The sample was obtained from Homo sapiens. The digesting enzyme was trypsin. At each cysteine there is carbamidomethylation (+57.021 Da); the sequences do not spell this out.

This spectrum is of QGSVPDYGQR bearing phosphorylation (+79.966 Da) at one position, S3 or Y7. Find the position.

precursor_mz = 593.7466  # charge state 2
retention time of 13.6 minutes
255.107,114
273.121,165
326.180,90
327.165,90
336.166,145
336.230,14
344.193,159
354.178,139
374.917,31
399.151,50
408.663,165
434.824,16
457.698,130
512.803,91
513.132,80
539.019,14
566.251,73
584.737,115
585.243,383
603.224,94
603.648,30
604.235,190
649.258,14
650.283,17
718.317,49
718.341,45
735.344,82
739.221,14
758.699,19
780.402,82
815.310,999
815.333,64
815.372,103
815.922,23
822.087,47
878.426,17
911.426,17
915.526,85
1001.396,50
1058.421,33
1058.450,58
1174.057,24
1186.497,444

It is on Y7, making the peptide QGSVPDY(+79.97)GQR. What is seen for b3 at 273.121, y7(2+) at 457.698 and y6 at 815.310 fits Y7 and does not fit S3.

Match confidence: high, 99%
Fragment ions:
y4 603.22
y6 815.31
y7(2+) 457.70
y8 1001.40
y9 1058.42
b3 273.12
y6-18(2+) 399.15
b3-18 255.11
b4-18 354.18
b6-18 566.25
parent-18(2+) 584.74
parent-17(2+) 585.24